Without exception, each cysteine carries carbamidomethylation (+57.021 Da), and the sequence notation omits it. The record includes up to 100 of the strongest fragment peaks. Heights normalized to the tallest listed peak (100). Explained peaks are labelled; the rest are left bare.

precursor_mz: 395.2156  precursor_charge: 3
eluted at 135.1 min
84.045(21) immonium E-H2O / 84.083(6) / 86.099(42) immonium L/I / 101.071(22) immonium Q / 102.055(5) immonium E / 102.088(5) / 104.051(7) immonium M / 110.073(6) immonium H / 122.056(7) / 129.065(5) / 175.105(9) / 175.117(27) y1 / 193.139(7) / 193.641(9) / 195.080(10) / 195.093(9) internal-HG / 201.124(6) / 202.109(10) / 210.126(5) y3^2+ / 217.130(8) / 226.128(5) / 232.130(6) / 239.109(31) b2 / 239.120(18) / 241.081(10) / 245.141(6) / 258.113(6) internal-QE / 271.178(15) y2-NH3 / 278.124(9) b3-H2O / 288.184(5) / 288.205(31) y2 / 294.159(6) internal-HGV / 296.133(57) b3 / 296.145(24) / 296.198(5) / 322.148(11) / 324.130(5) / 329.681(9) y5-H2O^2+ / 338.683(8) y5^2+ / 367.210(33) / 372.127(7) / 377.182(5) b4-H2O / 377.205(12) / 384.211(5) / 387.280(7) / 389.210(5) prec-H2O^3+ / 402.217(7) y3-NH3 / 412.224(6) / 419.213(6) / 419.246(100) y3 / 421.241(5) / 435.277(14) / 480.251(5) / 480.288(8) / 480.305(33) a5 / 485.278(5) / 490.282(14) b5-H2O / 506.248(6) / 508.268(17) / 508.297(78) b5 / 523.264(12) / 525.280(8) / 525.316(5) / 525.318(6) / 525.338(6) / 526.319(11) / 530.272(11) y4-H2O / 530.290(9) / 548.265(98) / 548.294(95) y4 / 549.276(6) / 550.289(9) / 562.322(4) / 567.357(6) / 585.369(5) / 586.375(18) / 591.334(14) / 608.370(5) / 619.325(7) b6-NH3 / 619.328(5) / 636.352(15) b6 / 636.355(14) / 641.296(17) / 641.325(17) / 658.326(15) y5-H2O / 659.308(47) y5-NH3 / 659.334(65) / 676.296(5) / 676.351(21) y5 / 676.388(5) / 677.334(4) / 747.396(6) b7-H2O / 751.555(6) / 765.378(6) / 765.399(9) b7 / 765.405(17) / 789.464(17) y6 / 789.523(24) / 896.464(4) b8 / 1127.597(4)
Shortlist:
- THGVIQEMIR, very strong
Monoisotopic mass: 1182.6179 Da
Mass error: +5.9 ppm
Share of listed intensity explained: 53%
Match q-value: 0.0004
Protein match: Serine protease inhibitor A6 (serpina6, Q00387)
Taxon: Xenopus laevis
Stretches of unproven order: T1-H2

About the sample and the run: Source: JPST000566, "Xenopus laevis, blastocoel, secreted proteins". Sample source (organism): Xenopus laevis. The enzyme used for digestion was trypsin.